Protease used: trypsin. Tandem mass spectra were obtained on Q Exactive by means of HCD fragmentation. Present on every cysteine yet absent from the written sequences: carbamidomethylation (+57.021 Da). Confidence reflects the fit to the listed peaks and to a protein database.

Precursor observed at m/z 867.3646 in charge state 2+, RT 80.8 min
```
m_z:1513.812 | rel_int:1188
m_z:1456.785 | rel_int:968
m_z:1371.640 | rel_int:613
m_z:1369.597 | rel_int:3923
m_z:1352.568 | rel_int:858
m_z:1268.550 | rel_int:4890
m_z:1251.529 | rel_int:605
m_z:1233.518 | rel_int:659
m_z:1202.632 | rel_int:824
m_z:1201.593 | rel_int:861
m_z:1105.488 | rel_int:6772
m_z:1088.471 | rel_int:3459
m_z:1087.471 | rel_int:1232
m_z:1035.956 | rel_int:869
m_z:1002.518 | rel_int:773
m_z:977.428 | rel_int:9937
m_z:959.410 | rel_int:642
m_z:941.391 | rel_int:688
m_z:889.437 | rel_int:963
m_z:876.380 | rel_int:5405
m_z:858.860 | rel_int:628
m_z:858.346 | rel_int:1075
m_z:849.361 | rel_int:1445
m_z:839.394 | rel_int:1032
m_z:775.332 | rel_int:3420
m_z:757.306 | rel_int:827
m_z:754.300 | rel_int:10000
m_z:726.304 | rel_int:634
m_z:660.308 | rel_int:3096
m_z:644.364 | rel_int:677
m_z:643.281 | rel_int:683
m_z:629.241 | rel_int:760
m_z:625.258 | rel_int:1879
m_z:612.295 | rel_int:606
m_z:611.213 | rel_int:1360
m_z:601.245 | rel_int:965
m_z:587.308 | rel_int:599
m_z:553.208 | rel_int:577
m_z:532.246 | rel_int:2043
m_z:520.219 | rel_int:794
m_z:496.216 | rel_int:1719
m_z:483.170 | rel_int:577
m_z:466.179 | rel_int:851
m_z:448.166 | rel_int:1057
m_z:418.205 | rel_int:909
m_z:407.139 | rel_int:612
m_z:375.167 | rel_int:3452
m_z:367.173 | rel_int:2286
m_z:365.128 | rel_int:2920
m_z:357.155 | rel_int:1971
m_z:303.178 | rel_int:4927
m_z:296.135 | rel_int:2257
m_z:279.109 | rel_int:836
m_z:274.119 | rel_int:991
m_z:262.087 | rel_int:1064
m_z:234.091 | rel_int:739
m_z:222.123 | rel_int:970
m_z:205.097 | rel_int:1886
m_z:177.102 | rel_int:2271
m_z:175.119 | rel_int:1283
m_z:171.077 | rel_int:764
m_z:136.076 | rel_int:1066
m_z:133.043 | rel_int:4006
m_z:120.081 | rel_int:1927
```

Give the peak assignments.
175.12 y1 +R, 303.18 y2 +Q, 418.21 y3 +D, 532.25 y4 +N, 660.31 y5 +Q, 775.33 y6 +D, 876.38 y7 +T, 977.43 y8 +T, 1105.49 y9 +Q, 1268.55 y10 +Y, 1369.60 y11 +T, 205.10 b2 +GF, 365.13 b3 +C, 466.18 b4 +T, 629.24 b5 +Y, 858.35 b7 +QT, 643.28 y5-NH3, 1087.47 y9-H2O, 1251.53 y10-NH3, 1352.57 y11-NH3, 448.17 b4-H2O, 941.39 b8-H2O, 177.10 a2, 601.25 a5, 234.09 int CT-CO, 262.09 int CT, 553.21 int CTYQ, 120.08 immonium F, 133.04 immonium C(cam), 136.08 immonium Y

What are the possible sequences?
#1 GFCTYQTTDQNDQR: very strong

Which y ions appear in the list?
y1, y2, y3, y4, y5, y6, y7, y8, y9, y10 and y11.